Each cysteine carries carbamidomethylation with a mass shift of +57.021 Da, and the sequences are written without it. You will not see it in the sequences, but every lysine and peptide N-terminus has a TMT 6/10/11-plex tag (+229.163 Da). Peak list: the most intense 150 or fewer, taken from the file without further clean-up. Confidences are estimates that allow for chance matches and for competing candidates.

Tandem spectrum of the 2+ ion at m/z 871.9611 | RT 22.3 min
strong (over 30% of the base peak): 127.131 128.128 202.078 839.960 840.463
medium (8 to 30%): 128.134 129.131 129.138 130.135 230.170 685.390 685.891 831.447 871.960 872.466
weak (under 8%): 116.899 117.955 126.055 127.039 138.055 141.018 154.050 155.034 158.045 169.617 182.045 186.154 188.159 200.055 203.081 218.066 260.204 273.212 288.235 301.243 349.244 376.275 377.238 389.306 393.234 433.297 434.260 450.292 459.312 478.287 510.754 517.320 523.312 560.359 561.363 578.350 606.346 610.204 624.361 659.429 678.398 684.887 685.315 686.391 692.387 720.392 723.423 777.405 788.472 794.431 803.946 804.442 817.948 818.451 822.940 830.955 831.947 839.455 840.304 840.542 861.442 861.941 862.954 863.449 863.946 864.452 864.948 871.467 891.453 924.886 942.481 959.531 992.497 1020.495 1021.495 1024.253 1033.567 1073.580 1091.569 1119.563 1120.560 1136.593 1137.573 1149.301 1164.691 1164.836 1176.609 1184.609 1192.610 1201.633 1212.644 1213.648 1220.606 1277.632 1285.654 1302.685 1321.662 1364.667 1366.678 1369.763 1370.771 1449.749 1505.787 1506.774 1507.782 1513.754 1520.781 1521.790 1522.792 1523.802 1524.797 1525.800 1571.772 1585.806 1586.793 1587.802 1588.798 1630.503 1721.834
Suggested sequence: FTQNGNEVTM[Oxidation]K
Conf.: 99%
Modified residues: oxidation on M10 | Molecular formula: C69[13C]8H125N17[15N]2O24S | Monoisotopic mass: 1741.9075 Da | Precursor error: +0.1 ppm | Explained intensity: 63% | Bond coverage: 10 of 10 | Measured neutral mass: 1741.908 Da | Residues whose order the peaks leave open: none
Fragment annotation: 127.131 is reporter ion, 128.128 is reporter ion, 128.134 is reporter ion, 129.131 is reporter ion, 129.138 is reporter ion, 130.135 is reporter ion, 230.170 is intact tag, 349.244 is a1, 376.275 is y1, 377.238 is b1, 450.292 is a2, 459.312 is y2-CH4SO, 478.287 is b2, 523.312 is y2, 560.359 is y3-CH4SO, 561.363 is y3-CH4SO M+1, 578.350 is a3, 606.346 is b3, 624.361 is y3, 659.429 is y4-CH4SO, 720.392 is b4, 723.423 is y4, 777.405 is b5, 788.472 is y5-CH4SO, 839.960 is parent-CH4SO(2+), 840.463 is parent-CH4SO(2+) M+1, 863.449 is parent-NH3(2+), 863.946 is parent-NH3(2+) M+1, 871.960 is parent(2+), 872.466 is parent(2+) M+1, 891.453 is b6, 959.531 is y7-CH4SO, 992.497 is a7, 1020.495 is b7, 1021.495 is b7 M+1, 1073.580 is y8-CH4SO, 1091.569 is a8, 1119.563 is b8, 1120.560 is b8 M+1, 1137.573 is y8, 1192.610 is a9, 1201.633 is y9-CH4SO, 1220.606 is b9, 1302.685 is y10-CH4SO, 1366.678 is y10

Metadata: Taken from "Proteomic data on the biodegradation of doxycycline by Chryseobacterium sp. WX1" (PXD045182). The biological source of the sample is Chryseobacterium sp. P567. Experimental condition: strain: WX1; material: cells; time: 24 h; medium: doxycycline degradation medium. For digestion, trypsin was used. Recorded with HCD fragmentation (instrument: Orbitrap Exploris 480).